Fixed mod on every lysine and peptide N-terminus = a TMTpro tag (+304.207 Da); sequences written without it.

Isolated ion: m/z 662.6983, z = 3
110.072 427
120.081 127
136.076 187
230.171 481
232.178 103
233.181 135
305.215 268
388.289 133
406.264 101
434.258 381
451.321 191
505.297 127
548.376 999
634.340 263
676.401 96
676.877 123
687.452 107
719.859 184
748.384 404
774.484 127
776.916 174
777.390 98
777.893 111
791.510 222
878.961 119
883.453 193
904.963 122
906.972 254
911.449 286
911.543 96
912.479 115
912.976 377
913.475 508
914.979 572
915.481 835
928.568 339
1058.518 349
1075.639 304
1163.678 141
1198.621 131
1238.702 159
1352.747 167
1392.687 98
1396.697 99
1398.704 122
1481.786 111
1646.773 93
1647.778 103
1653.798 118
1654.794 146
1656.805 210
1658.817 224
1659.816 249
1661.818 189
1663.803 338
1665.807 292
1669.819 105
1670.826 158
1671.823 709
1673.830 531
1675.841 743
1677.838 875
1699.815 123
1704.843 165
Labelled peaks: 451.321 (y1) | 548.376 (y2) | 791.510 (y4) | 928.568 (y5) | 1075.639 (y6) | 1238.702 (y7) | 1352.747 (y8) | 676.877 (y8^2) | 1481.786 (y9) | 776.916 (y10^2) | 434.258 (b1) | 505.297 (b2) | 634.340 (b3) | 748.384 (b4) | 911.449 (b5) | 1058.518 (b6) | 719.859 (b9^2) | 687.452 (y3-17) | 774.484 (y4-17) | 911.543 (y5-17) | 406.264 (a1) | 883.453 (a5) | 110.072 (H immonium) | 120.081 (F immonium) | 136.076 (Y immonium) | 305.215 (tag ion)
Peptide call: EAENYFHSRPK (0.99)
Molecular formula: C77[13C]14H138N20[15N]4O25
Calculated monoisotopic mass: 1985.0616 Da
Mass error: +5.8 ppm
Explained intensity: 39%
Bonds covered: 9 of 10
Protein match: Pyridoxine-5'-phosphate oxidase (Pnpo, Q91XF0)
Location: 153-163
Species: Mus musculus
Neutral mass: 1985.073 Da
Residues the ladder does not order: S8-R9

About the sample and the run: The sample was prepared from Mus musculus. Experimental condition: run type: fraction series; material: liver; fraction: 40. Cleavage enzyme: trypsin. Instrument: Orbitrap Exploris 480; fragmentation: HCD.